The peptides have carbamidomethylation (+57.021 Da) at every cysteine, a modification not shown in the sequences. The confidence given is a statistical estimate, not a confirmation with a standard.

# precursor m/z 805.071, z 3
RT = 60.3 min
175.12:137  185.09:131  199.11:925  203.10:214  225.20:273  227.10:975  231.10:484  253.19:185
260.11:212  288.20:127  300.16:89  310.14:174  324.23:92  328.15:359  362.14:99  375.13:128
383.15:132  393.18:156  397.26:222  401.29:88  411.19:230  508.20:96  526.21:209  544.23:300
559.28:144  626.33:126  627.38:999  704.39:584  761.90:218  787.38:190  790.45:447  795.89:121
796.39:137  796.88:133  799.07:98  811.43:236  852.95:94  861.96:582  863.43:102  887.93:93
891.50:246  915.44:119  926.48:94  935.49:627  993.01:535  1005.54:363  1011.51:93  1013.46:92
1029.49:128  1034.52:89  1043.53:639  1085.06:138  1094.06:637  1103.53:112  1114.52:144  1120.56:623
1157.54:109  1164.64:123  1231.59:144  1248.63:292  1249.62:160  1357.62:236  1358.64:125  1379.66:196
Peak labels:
y3: 397.26
y6: 626.33
y11: 1164.64
y13++: 704.39
y14++: 761.90
y15++: 811.43
y16++: 861.96
y17++: 935.49
y18++: 993.01
y19++: 1043.53
y20++: 1094.06
b2: 227.10
b3: 328.15
b5: 544.23
y16-H2O++: 852.95
y17-H2O++: 926.48
y19-H2O++: 1034.52
y21-H2O++: 1120.56
b3-H2O: 310.14
b4-H2O: 411.19
b5-H2O: 526.21
a2: 199.11
a3: 300.16
p-H2O+++: 799.07
int(TT-H2O): 185.09
int(TT): 203.10
Ranking:
#1 (+26)-EATTDFTVDSRPLTQVGGDHIK	90%
Intensity explained: 56%
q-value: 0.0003
Source protein: Filamin-B (Flnb, Q80X90)
Species: Mus musculus
Measured neutral mass: 2412.191 Da
Residues whose order the peaks leave open: E1-A2, S10-R11, P12-V16, G17-D19, H20-K22

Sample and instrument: The sample was obtained from Mus musculus. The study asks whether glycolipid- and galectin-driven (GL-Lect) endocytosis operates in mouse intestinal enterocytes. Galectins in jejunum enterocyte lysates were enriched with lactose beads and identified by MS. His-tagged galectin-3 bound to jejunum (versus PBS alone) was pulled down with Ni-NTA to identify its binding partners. Proteolysis was carried out with trypsin. The technique used to fragment the peptides was HCD.